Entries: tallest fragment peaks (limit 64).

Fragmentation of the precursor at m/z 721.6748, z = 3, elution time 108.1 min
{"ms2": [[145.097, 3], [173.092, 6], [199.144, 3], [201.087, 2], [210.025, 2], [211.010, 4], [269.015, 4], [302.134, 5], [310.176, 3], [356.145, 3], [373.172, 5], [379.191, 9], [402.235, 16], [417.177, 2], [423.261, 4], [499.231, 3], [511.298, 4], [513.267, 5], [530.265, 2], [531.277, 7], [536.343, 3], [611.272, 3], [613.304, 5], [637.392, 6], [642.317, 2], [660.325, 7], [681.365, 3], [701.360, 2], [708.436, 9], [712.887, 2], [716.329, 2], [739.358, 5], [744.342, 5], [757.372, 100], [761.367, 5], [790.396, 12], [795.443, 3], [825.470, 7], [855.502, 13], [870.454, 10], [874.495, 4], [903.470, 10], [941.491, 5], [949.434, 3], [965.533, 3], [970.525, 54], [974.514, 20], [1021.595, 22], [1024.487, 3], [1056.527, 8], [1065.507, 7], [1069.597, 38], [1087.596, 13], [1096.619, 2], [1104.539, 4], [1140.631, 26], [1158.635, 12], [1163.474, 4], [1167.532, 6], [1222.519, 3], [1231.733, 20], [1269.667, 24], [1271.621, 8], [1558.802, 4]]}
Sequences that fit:
#1 NGMTLLMMGSADALPEEPSAK	0.99
Modifications: none
Error: -1.5 ppm
Explained intensity: 35%
Protein: Ubiquitin carboxyl-terminal hydrolase 14 (USP14, P54578)
Residues: 65-85
Neutral mass: 2162.003 Da
Residues whose order the peaks leave open: N1-M7, S10-A11, P18-K21
Ions assigned: 402.235 -> y4; 531.277 -> y5; 660.325 -> y6; 757.372 -> y7; 379.191 -> y7++; 870.454 -> y8; 941.491 -> y9; 1056.527 -> y10; 1271.621 -> y13; 761.367 -> b7; 949.434 -> b9; 1222.519 -> b12; 513.267 -> y5-H2O; 642.317 -> y6-H2O; 739.358 -> y7-H2O; 499.231 -> b5-H2O; 613.304 -> b6-NH3; 744.342 -> b7-NH3; 356.145 -> int. PEE

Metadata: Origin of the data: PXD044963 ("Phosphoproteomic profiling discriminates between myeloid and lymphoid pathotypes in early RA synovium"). The sample was prepared from Homo sapiens. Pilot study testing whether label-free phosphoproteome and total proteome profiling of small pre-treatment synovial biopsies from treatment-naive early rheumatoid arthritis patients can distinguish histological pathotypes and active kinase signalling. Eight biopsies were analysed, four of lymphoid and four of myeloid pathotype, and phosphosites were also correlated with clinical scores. Sample conditions: material: synovial tissue biopsy; clinical group: rheumatoid arthritis, myeloid pathotype; treatment: none (treatment-naive); extract: total proteome. The protease used was trypsin. The experiment used Q Exactive as its mass spectrometer.